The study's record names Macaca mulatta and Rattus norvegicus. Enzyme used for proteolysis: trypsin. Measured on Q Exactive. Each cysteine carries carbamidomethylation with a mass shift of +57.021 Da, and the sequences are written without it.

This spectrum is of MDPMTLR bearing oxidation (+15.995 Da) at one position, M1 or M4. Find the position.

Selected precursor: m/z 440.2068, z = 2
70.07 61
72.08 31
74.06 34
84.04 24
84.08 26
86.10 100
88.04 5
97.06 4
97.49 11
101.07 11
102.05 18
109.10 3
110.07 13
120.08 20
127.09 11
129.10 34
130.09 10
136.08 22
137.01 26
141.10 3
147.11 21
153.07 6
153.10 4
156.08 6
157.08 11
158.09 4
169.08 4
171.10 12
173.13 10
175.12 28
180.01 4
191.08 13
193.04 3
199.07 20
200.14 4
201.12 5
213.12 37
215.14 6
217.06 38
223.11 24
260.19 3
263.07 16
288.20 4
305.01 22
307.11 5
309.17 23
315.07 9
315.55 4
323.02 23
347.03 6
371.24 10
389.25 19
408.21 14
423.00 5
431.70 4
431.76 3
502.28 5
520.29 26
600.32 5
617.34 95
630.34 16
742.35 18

Site = M1; peptide = M[Oxidation]DPMTLR. Fits M1, not M4: y5^2 at 309.17, y4 at 520.29 and y5 at 617.34.

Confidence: secure
Ion assignments: y1 175.12, y2 288.20, y3 389.25, y4 520.29, y5 617.34, y5^2 309.17, b2 263.07, y1-NH3 158.09, y3-H2O 371.24, y4-H2O 502.28, y5-NH3 600.32, b2-CH4SO 199.07, prec-CH4SO^2 408.21, prec-NH3^2 431.70, Imm-P 70.07, Imm-T 74.06, Imm-L/I 86.10, Imm-D 88.04